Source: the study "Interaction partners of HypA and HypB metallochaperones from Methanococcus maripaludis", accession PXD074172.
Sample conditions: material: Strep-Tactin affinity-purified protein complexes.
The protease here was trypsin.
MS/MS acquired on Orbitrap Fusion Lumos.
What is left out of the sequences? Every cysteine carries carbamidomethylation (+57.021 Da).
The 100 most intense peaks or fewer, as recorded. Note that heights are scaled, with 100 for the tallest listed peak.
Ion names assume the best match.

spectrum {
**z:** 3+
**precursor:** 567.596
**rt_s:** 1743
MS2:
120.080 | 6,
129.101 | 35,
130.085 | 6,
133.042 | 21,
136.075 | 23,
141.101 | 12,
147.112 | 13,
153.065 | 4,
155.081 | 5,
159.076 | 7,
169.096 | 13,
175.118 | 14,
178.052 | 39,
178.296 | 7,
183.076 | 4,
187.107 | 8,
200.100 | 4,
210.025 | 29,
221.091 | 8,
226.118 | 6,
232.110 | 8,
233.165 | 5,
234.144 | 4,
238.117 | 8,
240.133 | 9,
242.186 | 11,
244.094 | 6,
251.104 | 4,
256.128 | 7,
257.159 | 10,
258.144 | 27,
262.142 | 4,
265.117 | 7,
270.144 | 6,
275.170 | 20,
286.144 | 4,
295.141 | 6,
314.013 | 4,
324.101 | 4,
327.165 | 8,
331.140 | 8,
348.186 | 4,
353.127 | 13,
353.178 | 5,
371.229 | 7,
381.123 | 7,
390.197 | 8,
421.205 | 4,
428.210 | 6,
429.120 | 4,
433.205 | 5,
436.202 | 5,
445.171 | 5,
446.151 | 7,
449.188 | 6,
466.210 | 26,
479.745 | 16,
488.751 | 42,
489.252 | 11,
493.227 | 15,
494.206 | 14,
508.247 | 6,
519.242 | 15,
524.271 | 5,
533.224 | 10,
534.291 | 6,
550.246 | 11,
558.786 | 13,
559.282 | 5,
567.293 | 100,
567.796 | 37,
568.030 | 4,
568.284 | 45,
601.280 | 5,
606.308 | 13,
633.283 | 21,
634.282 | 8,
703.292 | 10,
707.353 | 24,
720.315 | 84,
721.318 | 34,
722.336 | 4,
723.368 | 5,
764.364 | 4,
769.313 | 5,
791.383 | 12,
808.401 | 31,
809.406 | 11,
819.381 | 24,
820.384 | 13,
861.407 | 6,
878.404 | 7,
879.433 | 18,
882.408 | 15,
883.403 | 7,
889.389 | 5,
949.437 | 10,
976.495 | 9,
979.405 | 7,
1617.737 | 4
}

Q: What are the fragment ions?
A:
ion	m/z
y1	147.112
y2	275.170
y3	390.197
y4	519.242
y5	633.283
y6	720.315
y7	819.381
y8	979.405
b2	242.186
b3	371.229
b4	534.291
b7	882.408
y1-H2O	129.101
y1-NH3	130.085
y2-H2O	257.159
y2-NH3	258.144
y6-NH3	703.292
b6-NH3²⁺	353.178
internal-KEY	421.205
internal-SNED	446.151
imm C(cam)	133.042
imm Y	136.075
y5 M+1	634.282
y6 M+1	721.318
y7 M+1	820.384
b7 M+1	883.403

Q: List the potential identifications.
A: LKEYSTCVSNEDQK
Match probability: 99%
Alternatives: none found

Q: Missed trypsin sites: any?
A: Cleavage was missed after K2, for a total of 1.

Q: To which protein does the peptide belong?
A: HEAT repeat protein (HNP85_000740, A0A8T4H090), residues 624 to 637; it is shared, with other genes numbering 5.

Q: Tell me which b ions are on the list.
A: b2, b3, b4 and b7.

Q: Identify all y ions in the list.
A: y1, y2, y3, y4, y5, y6, y7 and y8.